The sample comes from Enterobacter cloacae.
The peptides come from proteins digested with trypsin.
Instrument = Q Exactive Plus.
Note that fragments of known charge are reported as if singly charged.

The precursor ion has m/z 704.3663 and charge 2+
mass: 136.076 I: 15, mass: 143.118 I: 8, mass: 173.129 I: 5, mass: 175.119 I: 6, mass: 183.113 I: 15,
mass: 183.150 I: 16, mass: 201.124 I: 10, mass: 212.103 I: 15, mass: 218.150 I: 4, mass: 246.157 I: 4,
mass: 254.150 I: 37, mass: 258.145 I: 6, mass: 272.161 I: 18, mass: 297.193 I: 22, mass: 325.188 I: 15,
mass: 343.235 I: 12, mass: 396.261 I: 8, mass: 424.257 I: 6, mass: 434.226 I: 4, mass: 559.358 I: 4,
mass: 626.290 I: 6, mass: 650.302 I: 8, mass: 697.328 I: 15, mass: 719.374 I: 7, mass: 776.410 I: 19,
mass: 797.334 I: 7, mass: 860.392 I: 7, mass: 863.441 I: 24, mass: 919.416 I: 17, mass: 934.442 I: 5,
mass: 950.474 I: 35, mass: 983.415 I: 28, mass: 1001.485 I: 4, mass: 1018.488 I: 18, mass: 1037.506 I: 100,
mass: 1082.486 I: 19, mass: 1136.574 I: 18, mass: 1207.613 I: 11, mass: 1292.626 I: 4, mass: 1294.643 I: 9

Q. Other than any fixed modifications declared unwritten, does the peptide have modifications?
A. Yes, carbamidomethylation on C9.

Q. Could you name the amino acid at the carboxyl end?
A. Arginine, written R.

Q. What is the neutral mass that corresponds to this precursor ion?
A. That works out to 1406.718 Da: (m/z − 1.00728) × 2.

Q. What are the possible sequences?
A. {"ISAVSSSGC[+57.0215]SLLAR": "99%"}

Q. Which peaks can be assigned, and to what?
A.
* 173.129 = a2
* 175.119 = y1
* 183.113 = b2-H2O
* 201.124 = b2
* 246.157 = y2
* 254.150 = b3-H2O
* 258.145 = int SAV
* 272.161 = b3
* 559.358 = y5
* 776.410 = y7
* 863.441 = y8
* 950.474 = y9
* 1037.506 = y10
* 1136.574 = y11
* 1207.613 = y12
* 1294.643 = y13